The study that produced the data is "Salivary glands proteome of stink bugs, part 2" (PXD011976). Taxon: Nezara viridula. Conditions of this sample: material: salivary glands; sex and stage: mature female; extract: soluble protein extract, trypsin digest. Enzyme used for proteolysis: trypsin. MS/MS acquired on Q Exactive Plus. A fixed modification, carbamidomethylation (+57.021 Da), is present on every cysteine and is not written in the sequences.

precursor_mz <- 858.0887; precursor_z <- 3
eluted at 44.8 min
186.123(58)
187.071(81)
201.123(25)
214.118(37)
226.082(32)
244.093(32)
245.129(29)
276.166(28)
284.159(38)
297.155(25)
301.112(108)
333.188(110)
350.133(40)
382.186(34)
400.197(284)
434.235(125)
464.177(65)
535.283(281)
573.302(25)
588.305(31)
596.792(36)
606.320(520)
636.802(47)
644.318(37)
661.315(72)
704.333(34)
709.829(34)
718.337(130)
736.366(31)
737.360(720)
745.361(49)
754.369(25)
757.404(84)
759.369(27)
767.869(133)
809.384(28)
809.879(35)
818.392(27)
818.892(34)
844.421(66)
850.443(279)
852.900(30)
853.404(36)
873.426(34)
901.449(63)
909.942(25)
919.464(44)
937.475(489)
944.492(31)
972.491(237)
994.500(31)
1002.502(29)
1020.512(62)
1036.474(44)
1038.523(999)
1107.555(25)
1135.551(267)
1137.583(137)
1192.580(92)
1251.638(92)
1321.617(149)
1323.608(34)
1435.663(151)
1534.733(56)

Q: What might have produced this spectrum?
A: VYHPFLSGAYGENVTSLMATTGTR
Assignment confidence: very high, 99%

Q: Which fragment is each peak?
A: 186.123 = internal NV-CO | 187.071 = internal GE | 201.123 = internal LS | 214.118 = internal NV | 226.082 = internal EN-H2O | 244.093 = internal EN | 245.129 = b2-H2O | 276.166 = y2 | 301.112 = internal GEN | 333.188 = y3 | 350.133 = internal YGE | 382.186 = b3-H2O | 400.197 = b3 | 434.235 = y4 | 464.177 = internal YGEN | 535.283 = y5 | 573.302 = internal PFLSGA | 588.305 = y6-H2O | 596.792 = b11++ | 606.320 = y6 | 644.318 = b5 | 661.315 = b12++ | 718.337 = b13++ | 737.360 = y7 | 757.404 = b6 | 767.869 = b14++ | 809.384 = b15-H2O++ | 809.879 = b15-NH3++ | 818.392 = b15++ | 818.892 = b15++ M+1 | 850.443 = y8 | 852.900 = b16-H2O++ | 853.404 = b16-H2O++ M+1 | 901.449 = b8 | 909.942 = b17-NH3++ | 919.464 = y9-H2O | 937.475 = y9 | 944.492 = a9 | 972.491 = b9 | 1020.512 = y10-H2O | 1038.523 = y10 | 1107.555 = a10 | 1135.551 = b10 | 1137.583 = y11 | 1192.580 = b11 | 1251.638 = y12 | 1321.617 = b12 | 1435.663 = b13 | 1534.733 = b14

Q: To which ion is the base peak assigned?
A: The signal at m/z 1038.523 corresponds to y10, namely the last 10 residues (TSLMATTGTR), charge 1+.

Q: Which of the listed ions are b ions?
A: b3, b5, b6, b8, b9, b10, b11, b12, b13, b14 and b15.

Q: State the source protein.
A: K Homology domain-containing protein (NEZAVI_LOCUS5212, A0A9P0H3T1), residues 205 to 228.